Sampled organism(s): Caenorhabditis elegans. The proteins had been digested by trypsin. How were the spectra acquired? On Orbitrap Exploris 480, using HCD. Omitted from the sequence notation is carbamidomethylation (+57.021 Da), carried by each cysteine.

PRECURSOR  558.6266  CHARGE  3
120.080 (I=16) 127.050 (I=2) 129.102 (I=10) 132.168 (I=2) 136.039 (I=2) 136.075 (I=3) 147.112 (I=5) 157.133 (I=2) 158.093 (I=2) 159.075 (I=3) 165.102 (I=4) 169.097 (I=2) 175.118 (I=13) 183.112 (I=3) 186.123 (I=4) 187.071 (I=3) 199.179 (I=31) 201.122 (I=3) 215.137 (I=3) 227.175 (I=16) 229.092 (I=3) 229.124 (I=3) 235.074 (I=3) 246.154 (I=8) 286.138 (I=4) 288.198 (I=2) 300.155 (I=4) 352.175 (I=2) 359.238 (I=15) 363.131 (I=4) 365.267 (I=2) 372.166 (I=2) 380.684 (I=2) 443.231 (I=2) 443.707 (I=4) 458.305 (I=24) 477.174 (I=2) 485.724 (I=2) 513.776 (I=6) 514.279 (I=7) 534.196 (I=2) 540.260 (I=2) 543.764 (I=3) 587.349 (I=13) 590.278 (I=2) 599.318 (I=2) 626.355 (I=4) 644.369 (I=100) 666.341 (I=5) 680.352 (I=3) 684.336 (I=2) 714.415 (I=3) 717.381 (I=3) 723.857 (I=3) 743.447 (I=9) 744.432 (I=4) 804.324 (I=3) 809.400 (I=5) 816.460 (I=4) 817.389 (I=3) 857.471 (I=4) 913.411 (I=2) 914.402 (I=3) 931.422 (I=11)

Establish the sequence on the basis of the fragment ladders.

Converting the precursor at m/z 558.6266 (3+) to neutral mass gives 1672.858 Da.

y series, read from the C-terminus, starting from water plus a proton (19.018):
y1 175.118: +156.100 = R
y2 246.154: +71.036 = A
y3 359.238: +113.084 = L/I
y4 458.305: +99.067 = V
y5 587.349: +129.044 = E
y6 644.369: +57.020 = G
y7 743.447: +99.078 = V
y8 857.471: +114.024 = N
Beyond the last y ion, up to the whole peptide (MH+): 816.39 = a gap (residues unknown)

b series (read from the N-terminus; start 1.007, a proton):
b2 227.175: +226.168 = a gap consistent with L/I + L/I
b ion 817.389: +590.214 = a gap (residues unknown)
b ion 931.422: +114.033 = N

Reading, N- to C-terminus: [gap 226.168][gap 590.214]NVGEVLAR (unresolved stretches are given as masses). L = Leu or Ile.

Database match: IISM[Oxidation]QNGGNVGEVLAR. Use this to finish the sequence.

- II: calculated 226.168, observed 226.168
- SM[Oxidation]QNGG: calculated 590.212, observed 590.214
Peptide mass: 1672.857 Da (calculated).

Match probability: 99%
Assignments: 175.118 [y1+] | 246.154 [y2+] | 359.238 [y3+] | 458.305 [y4+] | 587.349 [y5+] | 644.369 [y6+] | 743.447 [y7+] | 857.471 [y8+] | 227.175 [b2+] | 817.389 [b8+] | 931.422 [b9+] | 158.093 [y1-NH3+] | 626.355 [y6-H2O+] | 443.231 [b4-H2O+] | 913.411 [b9-H2O+] | 914.402 [b9-NH3+] | 199.179 [a2+] | 159.075 [internal GE-CO] | 183.112 [internal IS-H2O] | 187.071 [internal GE] | 201.122 [internal IS] | 229.092 [internal NGG] | 235.074 [internal SM[Oxidation]] | 286.138 [internal VGE] | 363.131 [internal SM[Oxidation]Q] | 477.174 [internal SM[Oxidation]QN]